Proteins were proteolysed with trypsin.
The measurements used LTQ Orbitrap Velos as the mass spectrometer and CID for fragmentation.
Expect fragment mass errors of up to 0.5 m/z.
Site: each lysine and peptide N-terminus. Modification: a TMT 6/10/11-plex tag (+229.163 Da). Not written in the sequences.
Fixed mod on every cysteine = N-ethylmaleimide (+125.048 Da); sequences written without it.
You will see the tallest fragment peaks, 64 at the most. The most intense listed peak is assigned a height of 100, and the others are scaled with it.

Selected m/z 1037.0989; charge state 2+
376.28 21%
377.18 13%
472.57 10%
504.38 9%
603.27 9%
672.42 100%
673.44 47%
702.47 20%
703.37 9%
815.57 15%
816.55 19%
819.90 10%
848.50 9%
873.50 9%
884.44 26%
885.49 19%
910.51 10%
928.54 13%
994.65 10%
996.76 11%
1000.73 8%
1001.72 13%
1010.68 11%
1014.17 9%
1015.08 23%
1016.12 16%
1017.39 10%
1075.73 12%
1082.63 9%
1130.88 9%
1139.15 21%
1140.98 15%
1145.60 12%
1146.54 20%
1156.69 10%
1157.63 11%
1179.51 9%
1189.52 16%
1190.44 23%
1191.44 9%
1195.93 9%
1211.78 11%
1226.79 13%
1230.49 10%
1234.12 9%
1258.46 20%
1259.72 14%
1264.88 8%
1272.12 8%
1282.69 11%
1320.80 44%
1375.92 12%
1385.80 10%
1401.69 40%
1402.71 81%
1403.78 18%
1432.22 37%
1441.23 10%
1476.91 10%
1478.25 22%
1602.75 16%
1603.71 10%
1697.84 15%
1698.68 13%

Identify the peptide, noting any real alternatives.
FPEVIINFPDPAQK (0.99)

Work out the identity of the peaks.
{"y1": 376.28, "y2": 504.38, "y4": 672.42, "y6": 884.44, "y8": 1145.60, "y9": 1258.46, "b3": 603.27, "b4": 702.47, "b5": 815.57, "b6": 928.54, "b8": 1189.52, "b10": 1401.69, "b13": 1697.84, "b6-H2O": 910.51, "y4 M+1": 673.44, "b4 M+1": 703.37, "b13 M+1": 1698.68}

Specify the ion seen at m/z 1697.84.
The signal at m/z 1697.84 is annotated b13: the first 13 residues (FPEVIINFPDPAQ), charge 1+.

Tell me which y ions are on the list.
y1, y2, y4, y6, y8 and y9.

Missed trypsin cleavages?
None present.